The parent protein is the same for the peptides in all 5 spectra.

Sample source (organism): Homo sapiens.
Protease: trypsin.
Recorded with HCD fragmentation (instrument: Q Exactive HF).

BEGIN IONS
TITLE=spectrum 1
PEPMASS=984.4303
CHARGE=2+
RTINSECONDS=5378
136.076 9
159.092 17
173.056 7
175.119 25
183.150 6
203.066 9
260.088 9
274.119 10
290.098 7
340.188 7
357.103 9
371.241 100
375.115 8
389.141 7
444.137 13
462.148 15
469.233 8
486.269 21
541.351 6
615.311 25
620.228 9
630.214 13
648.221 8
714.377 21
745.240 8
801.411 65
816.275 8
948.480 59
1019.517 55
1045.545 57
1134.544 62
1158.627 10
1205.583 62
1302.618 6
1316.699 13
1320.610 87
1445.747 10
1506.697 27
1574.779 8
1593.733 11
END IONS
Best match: GDSDSWDADAFSVEDPVR
Probability: 90%
Peak identities:
  159.092 imm. W
  173.056 b2
  175.119 y1
  203.066 int DS
  260.088 b3
  274.119 int SW
  290.098 int SDS
  357.103 b4-H2O
  371.241 y3
  375.115 b4
  444.137 b5-H2O
  462.148 b5
  486.269 y4
  615.311 y5
  620.228 a6
  630.214 b6-H2O
  648.221 b6
  714.377 y6
  745.240 b7-H2O
  801.411 y7
  816.275 b8-H2O
  948.480 y8
  1019.517 y9
  1134.544 y10
  1205.583 y11
  1320.610 y12
  1506.697 y13
  1593.733 y14

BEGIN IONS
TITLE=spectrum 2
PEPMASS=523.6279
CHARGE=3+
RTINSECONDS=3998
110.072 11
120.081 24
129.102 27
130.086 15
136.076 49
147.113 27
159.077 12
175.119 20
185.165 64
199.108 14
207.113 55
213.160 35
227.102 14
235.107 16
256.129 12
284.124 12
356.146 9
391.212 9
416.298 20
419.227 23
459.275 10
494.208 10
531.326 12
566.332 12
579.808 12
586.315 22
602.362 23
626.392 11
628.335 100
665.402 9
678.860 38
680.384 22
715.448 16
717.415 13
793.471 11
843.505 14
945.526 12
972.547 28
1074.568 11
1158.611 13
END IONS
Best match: VLTPE[Carbamidomethyl]EQLADKLR
Probability: 85%
Peak identities:
  175.119 y1
  185.165 a2
  199.108 int TP
  213.160 b2
  256.129 int PE[Carbamidomethyl]-CO
  284.124 int PE[Carbamidomethyl]
  416.298 y3
  419.227 y10+++
  531.326 y4
  579.808 y9++
  602.362 y5
  628.335 y10++
  678.860 y11++
  715.448 y6
  843.505 y7
  972.547 y8
  1158.611 y9

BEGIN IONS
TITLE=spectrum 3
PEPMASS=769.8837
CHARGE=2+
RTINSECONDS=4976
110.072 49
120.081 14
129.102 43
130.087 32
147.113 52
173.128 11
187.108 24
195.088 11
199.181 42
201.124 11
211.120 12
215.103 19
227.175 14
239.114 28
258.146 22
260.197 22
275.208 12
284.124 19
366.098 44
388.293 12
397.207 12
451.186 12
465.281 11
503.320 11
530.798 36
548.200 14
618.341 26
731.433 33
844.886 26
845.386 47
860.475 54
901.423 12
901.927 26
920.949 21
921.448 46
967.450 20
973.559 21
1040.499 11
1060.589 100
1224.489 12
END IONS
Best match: DVC[Trioxidation]ISLEIDDLKK
Probability: 90%
Peak identities:
  129.102 y1-H2O
  130.087 y1-NH3
  147.113 y1
  173.128 int IS-CO
  187.108 a2
  201.124 int IS
  215.103 b2
  275.208 y2
  366.098 b3
  388.293 y3
  451.186 int VC[Trioxidation]IS
  503.320 y4
  530.798 y9++
  548.200 b5-H2O
  731.433 y6
  860.475 y7
  973.559 y8
  1060.589 y9

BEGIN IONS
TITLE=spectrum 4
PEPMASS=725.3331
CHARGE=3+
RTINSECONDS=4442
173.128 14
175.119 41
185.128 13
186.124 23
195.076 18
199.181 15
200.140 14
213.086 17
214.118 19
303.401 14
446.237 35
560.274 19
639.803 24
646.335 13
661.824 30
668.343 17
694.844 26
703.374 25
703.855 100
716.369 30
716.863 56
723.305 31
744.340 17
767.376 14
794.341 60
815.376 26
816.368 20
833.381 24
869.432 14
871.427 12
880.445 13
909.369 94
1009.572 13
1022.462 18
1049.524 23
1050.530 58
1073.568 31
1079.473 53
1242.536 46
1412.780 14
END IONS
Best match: ETFGVNNAVYGIDAM[Dioxidation]NPSSR
Probability: 90%
Peak identities:
  175.119 y1
  186.124 int VN-CO
  213.086 b2-H2O
  214.118 int VN
  446.237 y4
  560.274 y5
  723.305 y6
  744.340 b7-H2O
  794.341 y7
  815.376 b8-H2O
  833.381 b8
  909.369 y8
  1022.462 y9
  1079.473 y10
  1242.536 y11

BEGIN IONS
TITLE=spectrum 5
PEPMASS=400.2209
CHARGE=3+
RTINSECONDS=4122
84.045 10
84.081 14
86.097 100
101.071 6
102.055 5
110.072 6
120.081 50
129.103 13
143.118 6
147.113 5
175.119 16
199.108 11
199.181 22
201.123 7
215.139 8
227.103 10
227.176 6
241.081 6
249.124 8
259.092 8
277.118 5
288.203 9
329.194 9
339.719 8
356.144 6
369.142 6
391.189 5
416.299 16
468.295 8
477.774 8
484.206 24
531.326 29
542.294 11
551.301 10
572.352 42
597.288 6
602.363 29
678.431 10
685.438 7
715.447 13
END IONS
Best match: PEEQLADKLR
Probability: 99%
Peak identities:
  84.045 imm. E-H2O
  84.081 imm. K-NH3
  86.097 imm. L/I
  101.071 imm. Q
  102.055 imm. E
  175.119 y1
  199.108 a2
  227.103 b2
  241.081 int EE-H2O
  259.092 int EE
  288.203 y2
  356.144 b3
  416.299 y3
  477.774 y8-H2O++
  484.206 b4
  531.326 y4
  542.294 y9-H2O++
  551.301 y9++
  597.288 b5
  602.363 y5
  715.447 y6

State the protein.
Eukaryotic translation initiation factor 3 subunit J (EIF3J, O75822).

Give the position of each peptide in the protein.
GDSDSWDADAFSVEDPVR (9-26), VLTPEEQLADKLR (107-119), PEEQLADKLR (110-119), ETFGVNNAVYGIDAMNPSSR (134-153), DVCISLEIDDLKK (186-198).

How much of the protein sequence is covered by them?
Coverage 25% (64/258 residues).